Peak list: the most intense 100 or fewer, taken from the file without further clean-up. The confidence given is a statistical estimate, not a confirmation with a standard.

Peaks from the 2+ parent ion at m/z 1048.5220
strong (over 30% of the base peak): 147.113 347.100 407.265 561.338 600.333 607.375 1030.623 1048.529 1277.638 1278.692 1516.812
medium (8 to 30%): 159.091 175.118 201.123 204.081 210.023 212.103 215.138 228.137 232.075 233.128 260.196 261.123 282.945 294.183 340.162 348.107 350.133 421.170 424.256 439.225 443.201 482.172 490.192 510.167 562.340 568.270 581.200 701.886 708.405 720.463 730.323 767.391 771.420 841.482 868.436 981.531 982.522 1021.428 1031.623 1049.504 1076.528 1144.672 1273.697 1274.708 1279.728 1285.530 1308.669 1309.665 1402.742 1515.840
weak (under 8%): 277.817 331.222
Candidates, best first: {"C[Carbamidomethyl]ADYALEENPNVLSIFIK": "high, 99%"}
Formula: C94H146N22O30S
Backbone bonds with an ion: 13 of 17
Identified fragments: 147.11 [y1], 201.12 [int. LS], 204.08 [a2], 212.10 [int. NP], 232.08 [b2], 260.20 [y2], 347.10 [b3], 348.11 [b3 iso1], 350.13 [int. ADY], 407.27 [y3], 421.17 [int. ADYA], 424.26 [int. PNVL], 482.17 [a4], 510.17 [b4], 581.20 [b5], 607.38 [y5], 701.89 [y12++], 720.46 [y6], 1030.62 [y9], 1031.62 [y9 iso1], 1144.67 [y10], 1273.70 [y11], 1274.71 [y11 iso1], 1402.74 [y12], 1515.84 [y13]

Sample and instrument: The peptides result from digestion with trypsin. The data come from Q Exactive HF.